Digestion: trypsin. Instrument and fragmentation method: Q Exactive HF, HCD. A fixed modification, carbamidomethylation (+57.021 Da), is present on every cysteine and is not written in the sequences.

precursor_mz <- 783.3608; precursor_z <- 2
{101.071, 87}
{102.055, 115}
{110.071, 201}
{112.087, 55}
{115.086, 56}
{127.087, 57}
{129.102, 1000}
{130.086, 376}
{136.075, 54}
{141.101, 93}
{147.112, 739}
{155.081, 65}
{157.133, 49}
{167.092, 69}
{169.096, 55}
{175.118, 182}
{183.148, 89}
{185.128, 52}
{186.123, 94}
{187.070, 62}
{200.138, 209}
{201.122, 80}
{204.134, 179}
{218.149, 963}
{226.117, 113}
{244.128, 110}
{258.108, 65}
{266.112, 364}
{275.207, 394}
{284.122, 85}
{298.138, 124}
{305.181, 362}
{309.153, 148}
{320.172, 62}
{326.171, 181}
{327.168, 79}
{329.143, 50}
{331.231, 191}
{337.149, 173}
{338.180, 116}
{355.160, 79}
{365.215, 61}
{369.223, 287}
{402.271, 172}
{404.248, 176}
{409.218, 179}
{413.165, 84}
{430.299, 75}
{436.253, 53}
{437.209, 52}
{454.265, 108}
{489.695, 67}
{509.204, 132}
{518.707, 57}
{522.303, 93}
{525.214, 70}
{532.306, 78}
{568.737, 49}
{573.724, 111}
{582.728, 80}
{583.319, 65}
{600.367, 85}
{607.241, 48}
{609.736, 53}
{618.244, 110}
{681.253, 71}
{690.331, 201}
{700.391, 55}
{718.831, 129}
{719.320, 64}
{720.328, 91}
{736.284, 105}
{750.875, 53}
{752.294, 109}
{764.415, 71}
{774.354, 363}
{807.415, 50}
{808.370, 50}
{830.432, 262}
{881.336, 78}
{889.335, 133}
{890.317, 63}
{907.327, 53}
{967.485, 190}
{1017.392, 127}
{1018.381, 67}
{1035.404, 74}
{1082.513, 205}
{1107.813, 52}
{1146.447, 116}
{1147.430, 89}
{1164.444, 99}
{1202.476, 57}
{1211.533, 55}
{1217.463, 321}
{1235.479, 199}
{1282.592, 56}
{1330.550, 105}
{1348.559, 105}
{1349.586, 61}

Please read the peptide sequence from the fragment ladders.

The precursor m/z of 783.3608 at charge 2+ translates to a neutral mass of 1564.707 Da.

y ions: C-terminus first, starting mass water plus a proton (19.018):
y1 147.112: +128.094 = K
y2 218.149: +71.037 = A
y3 331.231: +113.082 = L/I
y4 402.271: +71.040 = A
y? 830.432: +428.161 = unidentified residues
y? 967.485: +137.053 = H
y? 1082.513: +115.028 = D
y? 1282.592: +200.079 = a gap (could be A + E, in either order)
MH+ - last y ion: 283.12 = a gap (could be P + W, in either order)

Take a proton (1.007) as the start and read the b series from the N-terminus:
b? 187.070: +186.063 = a gap (could be W, or A + D, or E + G, in either order)
b? 284.122: +97.052 = P
b? 355.160: +71.038 = A
b? 736.284: +381.124 = unidentified residues
b? 1035.404: +299.120 = unidentified residues
b? 1164.444: +129.040 = E
b? 1235.479: +71.035 = A
b? 1348.559: +113.080 = L/I
MH+ less water exceeds the last b ion by 199.14, corresponding to a gap (could be A + K, in either order)

The complement of y 1082.513 lies 129.05 from b 355.160: E

From these steps alone: <186.063>PAEDH<299.120>EALAK. Read L as L or I.

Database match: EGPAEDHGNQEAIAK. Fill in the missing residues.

186.063 = EG (calculated 186.064)
299.120 = GNQ (calculated 299.123)
The peptide's calculated mass is 1564.712 Da.

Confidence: 99%
Marked peaks:
immonium Q 101.07
a1 102.06
immonium H 110.07
internal GP-CO 127.09
y1-H2O 129.10
y1-NH3 130.09
internal PA-CO 141.10
y1 147.11
internal GP 155.08
internal AI-CO 157.13
internal PA 169.10
internal AI 185.13
b2 187.07
y2-H2O 200.14
y2-NH3 201.12
y2 218.15
internal GPA 226.12
internal QE 258.11
b3-H2O 266.11
b3 284.12
internal PAE 298.14
internal QEA 329.14
y3 331.23
b4-H2O 337.15
b4 355.16
y4 402.27
internal PAED 413.17
b10-H2O 2+ 509.20
b11-H2O 2+ 573.72
b11 2+ 582.73
internal PAEDHG 607.24
b12-NH3 2+ 609.74
b12 2+ 618.24
y13 2+ 690.33
y14 2+ 718.83
b7 736.28
precursor-H2O 2+ 774.35
y8 830.43
b9-H2O 889.34
b9-NH3 890.32
y9 967.49
b10-H2O 1017.39
b10-NH3 1018.38
b10 1035.40
y10 1082.51
b11-H2O 1146.45
b11-NH3 1147.43
b11 1164.44
b12-H2O 1217.46
b12 1235.48
y12 1282.59
b13-H2O 1330.55
b13 1348.56